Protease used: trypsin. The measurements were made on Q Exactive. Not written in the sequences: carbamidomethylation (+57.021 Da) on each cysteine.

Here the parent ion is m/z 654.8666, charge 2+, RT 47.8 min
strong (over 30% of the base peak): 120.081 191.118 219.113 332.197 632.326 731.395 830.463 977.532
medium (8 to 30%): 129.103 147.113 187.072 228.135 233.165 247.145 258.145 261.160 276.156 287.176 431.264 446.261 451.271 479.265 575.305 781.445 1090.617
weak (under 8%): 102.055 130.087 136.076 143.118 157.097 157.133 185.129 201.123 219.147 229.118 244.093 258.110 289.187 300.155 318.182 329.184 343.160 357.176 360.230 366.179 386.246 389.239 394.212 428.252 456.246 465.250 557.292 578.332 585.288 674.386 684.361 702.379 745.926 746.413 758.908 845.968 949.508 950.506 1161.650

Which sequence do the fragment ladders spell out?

Charge 2+ and m/z 654.8666 put the neutral mass of the precursor at 1307.719 Da.

y ions in order from the C-terminus, measured from water plus a proton (19.018):
y1 147.113: +128.095 = K
y2 276.156: +129.043 = E
y3 389.239: +113.083 = L/I
y4 446.261: +57.022 = G
y5 575.305: +129.044 = E
y6 632.326: +57.021 = G
y7 731.395: +99.069 = V
y8 830.463: +99.068 = V
y9 977.532: +147.069 = F
y10 1090.617: +113.085 = L/I
y11 1161.650: +71.033 = A
Whole peptide (MH+) minus the last y ion: 147.08 = F

b ions, from the N-terminus, starting at a proton (1.007):
b2 219.113: +218.106 = a mass that would fit A + F
b3 332.197: +113.084 = L/I
b4 479.265: +147.068 = F
b5 578.332: +99.067 = V

Peptide: FALFVVGEGIEK | calculated mass: 1307.713 Da. Telling L from I takes more than these masses.

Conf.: high, 99%
Ions assigned:
147.113,y1
276.156,y2
389.239,y3
446.261,y4
575.305,y5
632.326,y6
731.395,y7
830.463,y8
977.532,y9
1090.617,y10
1161.650,y11
219.113,b2
332.197,b3
479.265,b4
578.332,b5
129.103,y1-H2O
130.087,y1-NH3
258.145,y2-H2O
428.252,y4-H2O
557.292,y5-H2O
191.118,a2
451.271,a4
157.097,internal VG
157.133,internal AL-CO
185.129,internal AL
187.072,internal GE
219.147,internal FV-CO
233.165,internal LF-CO
244.093,internal GEG
247.145,internal FV
261.160,internal LF
300.155,internal EGI
343.160,internal VGEG
357.176,internal GEGI
360.230,internal LFV
431.264,internal ALFV
102.055,imm(E)
120.081,imm(F)